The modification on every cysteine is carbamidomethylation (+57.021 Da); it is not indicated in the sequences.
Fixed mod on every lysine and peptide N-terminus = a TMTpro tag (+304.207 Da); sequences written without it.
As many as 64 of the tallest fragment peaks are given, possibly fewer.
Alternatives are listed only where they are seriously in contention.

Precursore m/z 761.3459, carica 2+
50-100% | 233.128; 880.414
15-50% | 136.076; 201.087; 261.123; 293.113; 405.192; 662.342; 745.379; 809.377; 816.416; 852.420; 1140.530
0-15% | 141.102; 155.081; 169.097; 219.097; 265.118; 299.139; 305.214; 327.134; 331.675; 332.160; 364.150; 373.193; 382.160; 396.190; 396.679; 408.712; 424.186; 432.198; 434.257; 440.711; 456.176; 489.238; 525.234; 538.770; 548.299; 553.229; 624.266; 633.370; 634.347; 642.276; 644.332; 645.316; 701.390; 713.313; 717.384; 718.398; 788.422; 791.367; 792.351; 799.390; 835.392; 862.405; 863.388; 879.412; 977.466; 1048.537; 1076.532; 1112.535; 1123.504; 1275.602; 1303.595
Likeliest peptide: ENNM[+15.9949]APYYEA
Estimated confidence: very high
Lower-ranked matches: none in contention
Molecular formula: C60[13C]7H97N13[15N]2O23S | Monoisotopic mass: 1520.6778 Da | Mass error: -0.4 ppm | Bonds covered: 8 of 9 | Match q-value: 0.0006 | Protein's organism: Mus musculus | Observed mass: 1520.677 Da | Peptide ends: one end was not made by the enzyme | Residues the ladder does not order: E9-A10
Fragment assignments: 219.10: y2; 382.16: y3; 642.28: y5; 713.31: y6; 434.26: b1; 548.30: b2; 662.34: b3; 809.38: b4; 880.41: b5; 977.47: b6; 1140.53: b7; 1303.60: b8; 201.09: y2-H2O; 364.15: y3-H2O; 624.27: y5-H2O; 644.33: b3-H2O; 645.32: b3-NH3; 745.38: b4-CH4SO; 791.37: b4-H2O; 792.35: b4-NH3; 816.42: b5-CH4SO; 862.41: b5-H2O; 863.39: b5-NH3; 1076.53: b7-CH4SO; 1123.50: b7-NH3; 634.35: a3; 852.42: a5; 1112.54: a7; 1275.60: a8; 141.10: AP-CO internal; 169.10: AP internal; 233.13: PY-CO internal; 261.12: PY internal; 265.12: YE-CO internal; 293.11: YE internal; 299.14: YY-CO internal; 327.13: YY internal; 332.16: APY internal; 424.19: PYY internal; 456.18: YYE internal; 553.23: PYYE internal; 136.08: immonium Y; 305.21: whole tag

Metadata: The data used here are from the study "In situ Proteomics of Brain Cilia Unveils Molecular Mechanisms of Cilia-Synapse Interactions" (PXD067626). The sample material stems from Mus musculus. Recorded for this sample: extract: streptavidin-enriched biotinylated proteins; fraction: fraction 1. Enzyme used for proteolysis: trypsin. Fragmentation by HCD.